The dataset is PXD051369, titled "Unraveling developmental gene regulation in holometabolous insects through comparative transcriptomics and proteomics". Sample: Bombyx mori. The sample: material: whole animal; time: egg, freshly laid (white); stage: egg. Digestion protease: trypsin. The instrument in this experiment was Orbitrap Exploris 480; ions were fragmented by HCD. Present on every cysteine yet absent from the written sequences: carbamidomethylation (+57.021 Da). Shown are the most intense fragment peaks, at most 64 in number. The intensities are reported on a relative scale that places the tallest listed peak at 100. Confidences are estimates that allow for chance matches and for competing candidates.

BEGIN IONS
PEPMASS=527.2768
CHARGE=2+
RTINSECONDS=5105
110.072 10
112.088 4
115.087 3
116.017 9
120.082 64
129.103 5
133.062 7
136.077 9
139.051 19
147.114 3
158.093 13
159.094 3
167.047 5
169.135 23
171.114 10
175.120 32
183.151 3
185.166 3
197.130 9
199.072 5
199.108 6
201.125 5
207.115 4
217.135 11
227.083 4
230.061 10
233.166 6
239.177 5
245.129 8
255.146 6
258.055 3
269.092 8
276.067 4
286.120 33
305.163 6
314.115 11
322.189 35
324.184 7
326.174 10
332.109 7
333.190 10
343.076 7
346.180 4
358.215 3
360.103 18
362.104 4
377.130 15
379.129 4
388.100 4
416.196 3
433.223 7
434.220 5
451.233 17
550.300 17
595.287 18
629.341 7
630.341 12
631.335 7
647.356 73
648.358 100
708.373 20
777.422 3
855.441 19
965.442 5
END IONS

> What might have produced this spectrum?
TPFLFDSAR
Certainty: 0.99

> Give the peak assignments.
imm. R-NH3 (112.088), imm. F (120.082), y1-NH3 (158.093), a2 (171.114), y1 (175.120), b2 (199.108), y3 (333.190), b3 (346.180), internal PFL (358.215), y5 (595.287), y6 (708.373), y7 (855.441)

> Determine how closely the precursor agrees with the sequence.
Taking 527.2718 as the calculated m/z, the error equals +9.4 ppm.

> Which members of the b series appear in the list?
b2 and b3.